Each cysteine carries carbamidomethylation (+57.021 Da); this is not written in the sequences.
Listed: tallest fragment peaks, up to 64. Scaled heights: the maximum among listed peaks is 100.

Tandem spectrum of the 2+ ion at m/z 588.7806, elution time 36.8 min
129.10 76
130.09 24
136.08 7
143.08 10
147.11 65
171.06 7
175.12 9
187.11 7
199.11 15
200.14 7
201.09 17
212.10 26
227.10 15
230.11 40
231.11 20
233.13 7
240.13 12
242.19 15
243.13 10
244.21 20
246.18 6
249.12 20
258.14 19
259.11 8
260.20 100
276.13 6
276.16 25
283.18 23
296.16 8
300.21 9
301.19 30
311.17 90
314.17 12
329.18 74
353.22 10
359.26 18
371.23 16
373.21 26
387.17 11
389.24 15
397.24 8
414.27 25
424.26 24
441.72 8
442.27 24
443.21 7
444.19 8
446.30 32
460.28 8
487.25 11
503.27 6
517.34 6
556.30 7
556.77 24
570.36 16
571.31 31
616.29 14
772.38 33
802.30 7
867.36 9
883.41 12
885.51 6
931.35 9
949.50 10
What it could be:
1. EFQGVENPEK, probability 99%
PTMs: none | Elemental formula: C51H77N13O19 | Bonds covered: 6 of 9 | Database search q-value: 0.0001 | Organism: Entamoeba histolytica | Observed mass: 1175.547 Da
Interpreted peaks:
129.10 76 y1-18
130.09 24 y1-17
136.08 7 n/a
143.08 10 n/a
147.11 65 y1
171.06 7 n/a
175.12 9 n/a
187.11 7 n/a
199.11 15 n/a
200.14 7 n/a
201.09 17 n/a
212.10 26 n/a
227.10 15 n/a
230.11 40 n/a
231.11 20 n/a
233.13 7 n/a
240.13 12 n/a
242.19 15 n/a
243.13 10 n/a
244.21 20 n/a
246.18 6 n/a
249.12 20 a2
258.14 19 y2-18
259.11 8 b2-18
260.20 100 n/a
276.13 6 n/a
276.16 25 y2
283.18 23 n/a
296.16 8 n/a
300.21 9 n/a
301.19 30 n/a
311.17 90 n/a
314.17 12 n/a
329.18 74 n/a
353.22 10 n/a
359.26 18 n/a
371.23 16 n/a
373.21 26 y3
387.17 11 b3-18
389.24 15 n/a
397.24 8 n/a
414.27 25 n/a
424.26 24 n/a
441.72 8 y8-18^2
442.27 24 n/a
443.21 7 n/a
444.19 8 b4-18
446.30 32 n/a
460.28 8 n/a
487.25 11 y4
503.27 6 n/a
517.34 6 n/a
556.30 7 n/a
556.77 24 n/a
570.36 16 n/a
571.31 31 n/a
616.29 14 y5
772.38 33 y7
802.30 7 n/a
867.36 9 n/a
883.41 12 y8-17
885.51 6 n/a
931.35 9 n/a
949.50 10 n/a

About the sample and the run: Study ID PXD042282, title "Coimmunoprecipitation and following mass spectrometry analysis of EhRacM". The sample was obtained from Entamoeba histolytica HM-1:IMSS. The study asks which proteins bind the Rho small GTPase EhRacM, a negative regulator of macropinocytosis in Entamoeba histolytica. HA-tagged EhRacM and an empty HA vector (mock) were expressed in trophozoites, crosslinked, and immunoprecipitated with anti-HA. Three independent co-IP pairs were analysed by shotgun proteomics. Sample conditions: strain: HM-1:IMSS; material: trophozoites; genotype: empty vector (pEhEx-HA mock); treatment: DSP crosslinking; medium: BIS medium; extract: anti-HA co-immunoprecipitation eluate. Digestion: trypsin. Instrument of acquisition: Orbitrap Fusion Lumos.